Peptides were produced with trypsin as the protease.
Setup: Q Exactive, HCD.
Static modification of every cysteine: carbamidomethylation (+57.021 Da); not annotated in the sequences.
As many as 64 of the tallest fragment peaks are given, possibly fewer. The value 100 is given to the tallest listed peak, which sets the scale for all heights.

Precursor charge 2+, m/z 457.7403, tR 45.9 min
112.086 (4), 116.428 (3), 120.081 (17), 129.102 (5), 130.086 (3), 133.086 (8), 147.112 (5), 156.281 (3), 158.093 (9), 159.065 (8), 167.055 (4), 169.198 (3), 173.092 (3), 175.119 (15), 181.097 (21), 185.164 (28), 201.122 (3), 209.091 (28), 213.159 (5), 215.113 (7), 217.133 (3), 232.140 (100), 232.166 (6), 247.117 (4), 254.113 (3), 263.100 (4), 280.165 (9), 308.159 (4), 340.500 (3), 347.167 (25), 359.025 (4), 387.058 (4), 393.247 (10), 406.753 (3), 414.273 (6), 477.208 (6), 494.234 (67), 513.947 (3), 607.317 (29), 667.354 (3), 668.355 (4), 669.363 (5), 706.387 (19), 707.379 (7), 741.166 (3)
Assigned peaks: Imm-R-NH3 = 112.086, Imm-F = 120.081, y1-NH3 = 158.093, y1 = 175.119, a2 = 181.097, int(VI-CO) = 185.164, b2 = 209.091, int(VI) = 213.159, y2-NH3 = 215.113, y2 = 232.140, int(FD) = 263.100, a3 = 280.165, b3 = 308.159, y3 = 347.167, y4-NH3 = 477.208, y4 = 494.234, y5 = 607.317, y6 = 706.387
Sequences that fit:
1) [Gln->pyro-Glu]-QPVIFDGR	firm, 99%
Mods: cyclisation to pyroglutamate on the N-terminus
Calculated mass: 913.4658 Da
Backbone bonds with an ion: 6 of 7
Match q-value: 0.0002
Order not fixed by the main ion series: Q1-P2